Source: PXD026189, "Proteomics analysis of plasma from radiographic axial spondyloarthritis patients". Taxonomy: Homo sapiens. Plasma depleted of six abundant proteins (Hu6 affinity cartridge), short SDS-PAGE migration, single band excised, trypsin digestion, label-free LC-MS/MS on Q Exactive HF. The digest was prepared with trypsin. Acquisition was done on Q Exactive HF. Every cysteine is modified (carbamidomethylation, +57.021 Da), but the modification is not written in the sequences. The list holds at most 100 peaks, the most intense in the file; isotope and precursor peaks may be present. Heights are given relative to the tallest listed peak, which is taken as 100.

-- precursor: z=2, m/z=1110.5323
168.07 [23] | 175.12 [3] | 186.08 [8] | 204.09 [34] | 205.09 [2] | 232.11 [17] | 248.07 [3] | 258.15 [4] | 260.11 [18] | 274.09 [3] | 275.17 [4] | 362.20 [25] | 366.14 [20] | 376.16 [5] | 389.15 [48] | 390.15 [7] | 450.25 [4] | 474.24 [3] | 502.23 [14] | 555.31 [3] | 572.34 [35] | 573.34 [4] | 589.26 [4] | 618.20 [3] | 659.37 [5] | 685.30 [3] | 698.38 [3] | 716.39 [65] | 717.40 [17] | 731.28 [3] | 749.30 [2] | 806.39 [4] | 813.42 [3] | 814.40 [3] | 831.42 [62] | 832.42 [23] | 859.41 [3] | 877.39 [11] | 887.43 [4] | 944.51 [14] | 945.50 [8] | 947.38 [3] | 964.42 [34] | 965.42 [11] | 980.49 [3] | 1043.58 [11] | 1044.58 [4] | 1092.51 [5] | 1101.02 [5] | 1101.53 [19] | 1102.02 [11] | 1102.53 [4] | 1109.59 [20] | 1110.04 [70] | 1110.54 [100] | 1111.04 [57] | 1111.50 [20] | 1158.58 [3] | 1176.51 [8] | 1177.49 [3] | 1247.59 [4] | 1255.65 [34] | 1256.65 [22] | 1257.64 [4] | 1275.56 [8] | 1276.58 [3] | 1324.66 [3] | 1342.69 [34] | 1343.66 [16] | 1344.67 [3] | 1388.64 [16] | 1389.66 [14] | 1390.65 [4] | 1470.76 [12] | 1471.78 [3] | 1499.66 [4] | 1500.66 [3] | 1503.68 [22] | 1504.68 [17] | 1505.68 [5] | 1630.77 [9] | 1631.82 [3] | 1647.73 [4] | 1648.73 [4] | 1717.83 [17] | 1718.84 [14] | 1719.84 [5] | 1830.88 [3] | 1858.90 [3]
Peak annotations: 275.17 y2 +QK; 362.20 y3 +S; 572.34 y5 +PI; 659.37 y6 +S; 716.39 y7 +G; 831.42 y8 +N[Deamidated]; 944.51 y9 +I; 1043.58 y10 +V; 1158.58 y11 +D; 1255.65 y12 +P; 1342.69 y13 +S; 1470.76 y14 +K; 1717.83 y16 +SC; 859.41 y16^2; 980.49 y18^2 +EI; 260.11 b2 +CV; 389.15 b3 +E; 502.23 b4 +I; 589.26 b5 +S; 749.30 b6 +C; 877.39 b7 +K; 964.42 b8 +S; 1176.51 b10 +PD; 1275.56 b11 +V; 1388.64 b12 +I; 1503.68 b13 +N[Deamidated]; 1647.73 b15 +GS; 258.15 y2-NH3; 555.31 y5-NH3; 698.38 y7-H2O; 813.42 y8-H2O; 814.40 y8-NH3; 1324.66 y13-H2O; 731.28 b6-H2O; 947.38 b8-NH3; 232.11 a2; 474.24 a4; 1101.02 prec-H2O^2; 1101.53 prec-NH3^2; 1110.04 prec^2; 248.07 SC internal; 376.16 SCK internal; 390.15 b3+i; 573.34 y5+i; 717.40 y7+i; 832.42 y8+i; 965.42 b8+i; 1044.58 y10+i; 1110.54 prec^2+i; 1111.04 prec^2+2i; 1256.65 y12+i; 1504.68 b13+i; 1505.68 b13+2i; 1648.73 b15+i; 1718.84 y16+i; 1719.84 y16+2i
Proposed sequence: CVEISCKSPDVIN[Deamidated]GSPISQK as its M+1 isotope
P(correct): 0.90
Modifications: deamidation on N13
Matched intensity: 79%
Protein match: Complement factor H (CFH, P08603)
Location: 205-224
Precursor neutral mass: 2219.050 Da (M+1 peak)